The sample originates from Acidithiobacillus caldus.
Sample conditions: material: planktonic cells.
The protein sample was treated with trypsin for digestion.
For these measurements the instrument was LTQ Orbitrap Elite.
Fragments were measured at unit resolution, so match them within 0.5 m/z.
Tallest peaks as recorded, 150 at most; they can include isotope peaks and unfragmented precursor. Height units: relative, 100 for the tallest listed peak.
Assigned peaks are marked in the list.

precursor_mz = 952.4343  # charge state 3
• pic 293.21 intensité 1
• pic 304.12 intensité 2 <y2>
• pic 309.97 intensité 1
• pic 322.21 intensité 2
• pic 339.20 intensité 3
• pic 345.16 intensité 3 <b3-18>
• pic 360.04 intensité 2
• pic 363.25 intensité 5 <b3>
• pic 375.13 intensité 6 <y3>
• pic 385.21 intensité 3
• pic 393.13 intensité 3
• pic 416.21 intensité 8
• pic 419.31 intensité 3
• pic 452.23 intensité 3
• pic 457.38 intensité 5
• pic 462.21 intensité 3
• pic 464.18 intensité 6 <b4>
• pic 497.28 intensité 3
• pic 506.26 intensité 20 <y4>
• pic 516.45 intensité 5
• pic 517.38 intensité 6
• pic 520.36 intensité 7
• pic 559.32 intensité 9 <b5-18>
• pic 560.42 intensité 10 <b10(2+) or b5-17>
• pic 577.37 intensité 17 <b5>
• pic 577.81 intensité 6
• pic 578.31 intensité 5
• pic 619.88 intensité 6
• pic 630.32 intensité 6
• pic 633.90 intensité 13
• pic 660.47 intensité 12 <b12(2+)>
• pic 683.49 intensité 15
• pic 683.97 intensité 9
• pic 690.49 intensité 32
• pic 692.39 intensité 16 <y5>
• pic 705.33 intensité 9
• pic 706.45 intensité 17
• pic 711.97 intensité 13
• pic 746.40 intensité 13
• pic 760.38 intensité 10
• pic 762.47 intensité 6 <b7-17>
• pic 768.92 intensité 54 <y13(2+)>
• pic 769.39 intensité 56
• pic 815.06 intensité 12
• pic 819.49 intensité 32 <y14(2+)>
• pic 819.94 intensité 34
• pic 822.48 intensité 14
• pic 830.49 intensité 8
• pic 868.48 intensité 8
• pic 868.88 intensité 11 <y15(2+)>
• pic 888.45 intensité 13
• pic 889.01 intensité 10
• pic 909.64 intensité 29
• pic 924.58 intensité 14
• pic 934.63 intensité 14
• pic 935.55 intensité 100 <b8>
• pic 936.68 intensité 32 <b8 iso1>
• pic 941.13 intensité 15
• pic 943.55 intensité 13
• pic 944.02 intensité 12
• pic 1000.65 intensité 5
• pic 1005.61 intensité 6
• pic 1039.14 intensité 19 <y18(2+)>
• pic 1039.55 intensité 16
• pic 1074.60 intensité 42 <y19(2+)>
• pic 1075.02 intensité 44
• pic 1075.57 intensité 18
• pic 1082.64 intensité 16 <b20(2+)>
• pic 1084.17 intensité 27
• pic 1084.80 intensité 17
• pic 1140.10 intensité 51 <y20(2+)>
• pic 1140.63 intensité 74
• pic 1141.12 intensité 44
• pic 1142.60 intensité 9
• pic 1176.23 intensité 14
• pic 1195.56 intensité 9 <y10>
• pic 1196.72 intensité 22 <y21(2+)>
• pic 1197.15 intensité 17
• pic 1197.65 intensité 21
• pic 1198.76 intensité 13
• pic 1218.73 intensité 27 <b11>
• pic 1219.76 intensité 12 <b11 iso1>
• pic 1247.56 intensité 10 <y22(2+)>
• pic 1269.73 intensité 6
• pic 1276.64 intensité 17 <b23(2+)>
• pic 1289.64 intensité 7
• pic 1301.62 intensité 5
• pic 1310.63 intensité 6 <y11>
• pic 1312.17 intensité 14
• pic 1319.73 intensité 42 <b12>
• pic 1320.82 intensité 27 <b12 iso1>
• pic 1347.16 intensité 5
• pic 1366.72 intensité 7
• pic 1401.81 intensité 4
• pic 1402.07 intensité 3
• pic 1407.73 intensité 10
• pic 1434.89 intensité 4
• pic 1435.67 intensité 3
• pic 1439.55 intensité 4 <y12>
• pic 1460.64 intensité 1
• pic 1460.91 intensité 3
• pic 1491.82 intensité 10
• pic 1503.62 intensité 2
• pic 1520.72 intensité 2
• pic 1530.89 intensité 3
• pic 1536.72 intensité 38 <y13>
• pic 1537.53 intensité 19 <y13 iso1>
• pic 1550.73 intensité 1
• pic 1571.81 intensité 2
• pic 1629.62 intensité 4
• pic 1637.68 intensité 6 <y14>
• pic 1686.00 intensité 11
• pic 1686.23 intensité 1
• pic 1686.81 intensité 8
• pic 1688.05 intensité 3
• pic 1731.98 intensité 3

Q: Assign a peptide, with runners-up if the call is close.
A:
* YAQTLMARPSVTPEDGGC[+57.0215]QTWMAER (prob. 99%)

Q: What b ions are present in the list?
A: b3, b4, b5, b8, b11, b12, b20 and b23.

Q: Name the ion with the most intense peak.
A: m/z 935.55 is identified as b8, representing the first 8 residues (YAQTLMAR), charge 1+.

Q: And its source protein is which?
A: Succinyl-diaminopimelate desuccinylase (dapE, A0A1E7YWW2), residues 10 to 34.

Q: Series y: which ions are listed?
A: y2, y3, y4, y5, y10, y11, y12, y13, y14, y15, y18, y19, y20, y21 and y22.